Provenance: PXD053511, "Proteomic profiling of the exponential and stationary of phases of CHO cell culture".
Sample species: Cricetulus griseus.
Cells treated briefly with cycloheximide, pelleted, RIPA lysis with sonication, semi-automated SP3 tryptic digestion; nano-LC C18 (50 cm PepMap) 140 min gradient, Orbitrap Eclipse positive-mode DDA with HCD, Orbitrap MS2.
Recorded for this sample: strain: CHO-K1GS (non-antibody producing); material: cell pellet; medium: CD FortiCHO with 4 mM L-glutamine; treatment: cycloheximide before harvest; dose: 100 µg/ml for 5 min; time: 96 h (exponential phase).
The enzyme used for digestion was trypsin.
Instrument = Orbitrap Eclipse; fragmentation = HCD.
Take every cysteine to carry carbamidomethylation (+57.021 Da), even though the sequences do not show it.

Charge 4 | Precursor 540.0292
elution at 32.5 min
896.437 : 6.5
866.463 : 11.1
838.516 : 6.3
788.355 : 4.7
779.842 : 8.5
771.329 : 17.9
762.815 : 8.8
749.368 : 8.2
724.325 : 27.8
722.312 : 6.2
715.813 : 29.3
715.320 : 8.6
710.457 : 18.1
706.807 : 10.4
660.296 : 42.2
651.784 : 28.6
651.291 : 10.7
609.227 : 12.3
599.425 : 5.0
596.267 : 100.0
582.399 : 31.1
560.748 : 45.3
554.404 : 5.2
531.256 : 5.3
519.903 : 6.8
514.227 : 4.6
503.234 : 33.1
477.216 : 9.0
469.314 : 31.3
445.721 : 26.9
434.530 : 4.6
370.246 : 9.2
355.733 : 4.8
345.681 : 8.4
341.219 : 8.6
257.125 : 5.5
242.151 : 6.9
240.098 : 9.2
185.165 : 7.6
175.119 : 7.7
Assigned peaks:
y1: 175.12
y5(2+): 345.68
y7(2+): 445.72
y8(2+): 503.23
y9(2+): 560.75
y10(2+): 596.27
y11(2+): 660.30
y12(2+): 724.33
y13(2+): 788.36
b3: 370.25
b4: 469.31
b5: 582.40
b6: 710.46
b6(2+): 355.73
b7: 838.52
y11-18(2+): 651.29
y11-17(2+): 651.78
y12-18(2+): 715.32
y12-17(2+): 715.81
y13-17(2+): 779.84
a5: 554.40
int(IQ): 242.15
int(QQ): 257.13
int(IQV): 341.22
Suggested sequence: KIQVLQQQADDAEERTER, probability 99%
Formula: C88H149N29O34
Theoretical neutral mass: 2156.0822 Da
Precursor error: +2.6 ppm
Share of listed intensity explained: 79%
Backbone bonds with an ion: 11 of 17